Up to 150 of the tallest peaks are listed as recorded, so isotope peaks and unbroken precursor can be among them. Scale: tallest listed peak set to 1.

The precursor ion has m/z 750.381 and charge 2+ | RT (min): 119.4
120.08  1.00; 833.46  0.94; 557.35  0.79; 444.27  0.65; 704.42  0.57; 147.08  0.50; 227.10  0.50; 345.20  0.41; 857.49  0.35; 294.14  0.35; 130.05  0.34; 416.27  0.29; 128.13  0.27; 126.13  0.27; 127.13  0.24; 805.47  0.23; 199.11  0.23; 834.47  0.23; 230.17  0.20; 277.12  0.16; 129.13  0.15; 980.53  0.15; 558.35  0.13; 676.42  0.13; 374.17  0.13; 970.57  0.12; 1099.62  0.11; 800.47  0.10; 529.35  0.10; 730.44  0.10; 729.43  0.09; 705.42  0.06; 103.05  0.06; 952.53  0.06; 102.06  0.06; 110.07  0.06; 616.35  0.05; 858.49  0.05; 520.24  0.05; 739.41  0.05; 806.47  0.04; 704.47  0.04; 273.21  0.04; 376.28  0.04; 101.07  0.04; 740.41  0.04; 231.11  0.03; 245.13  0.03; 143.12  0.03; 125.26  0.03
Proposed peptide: [TMT6plex]-DVIFEFPEFQ (confident)
Modifications: a TMT 6/10/11-plex tag on the N-terminus | Elemental formula: C70[13C]4H103N12[15N]O20 | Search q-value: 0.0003 | From protein: Small ribosomal subunit protein eS7 (rps7, P62084) | Position in protein: 184-193 | Precursor neutral mass: 1498.747 Da | Order not fixed by the main ion series: P7-E8
Annotated peaks: y1 +Q 147.08; y2 +F 294.14; y4 +PE 520.24; b1 +[TMT6plex]-D 345.20; b2 +V 444.27; b3 +I 557.35; b4 +F 704.42; b5 +E 833.46; b6 +F 980.53; y2-NH3 277.12; a2 416.27; a3 529.35; a4 676.42; a5 805.47; a6 952.53; internal PE-CO 199.11; internal PE 227.10; internal FP 245.13; internal EFP 374.17; immonium Q 101.07; immonium E 102.06; immonium F 120.08; cleaved tag 230.17; tag reporter 126.13; tag reporter 127.13; tag reporter 128.13; tag reporter 129.13; b3 M+1 558.35; b4 M+1 705.42; a5 M+1 806.47; b5 M+1 834.47

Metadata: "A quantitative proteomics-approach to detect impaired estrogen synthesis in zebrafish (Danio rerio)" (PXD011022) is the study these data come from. organism=Danio rerio. Experimental condition: material: liver; time: 21 days exposure. Proteolysis was carried out with trypsin. The instrument in this experiment was Q Exactive.